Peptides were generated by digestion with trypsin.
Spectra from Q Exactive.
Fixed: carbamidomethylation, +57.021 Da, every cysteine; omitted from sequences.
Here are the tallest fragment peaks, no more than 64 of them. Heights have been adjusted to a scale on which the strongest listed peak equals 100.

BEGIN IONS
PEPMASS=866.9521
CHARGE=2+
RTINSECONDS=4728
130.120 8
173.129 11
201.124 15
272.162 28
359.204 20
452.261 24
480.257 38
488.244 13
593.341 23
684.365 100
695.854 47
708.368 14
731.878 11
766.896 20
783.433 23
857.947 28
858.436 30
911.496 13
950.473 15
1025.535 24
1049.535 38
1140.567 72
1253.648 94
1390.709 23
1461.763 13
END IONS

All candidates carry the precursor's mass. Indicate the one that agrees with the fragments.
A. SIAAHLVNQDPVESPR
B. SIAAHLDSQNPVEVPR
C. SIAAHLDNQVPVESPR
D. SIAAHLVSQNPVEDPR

(C)

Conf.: almost certain, 99%
Explained peaks:
- a2, 173.129
- b2, 201.124
- b3, 272.162
- y3, 359.204
- a5, 452.261
- b5, 480.257
- y4, 488.244
- b6, 593.341
- y6, 684.365
- y12++, 695.854
- b7, 708.368
- y14++, 766.896
- y7, 783.433
- parent-H2O++, 857.947
- parent-NH3++, 858.436
- y8, 911.496
- b9, 950.473
- y9, 1025.535
- b10, 1049.535
- y10, 1140.567
- y11, 1253.648
- y12, 1390.709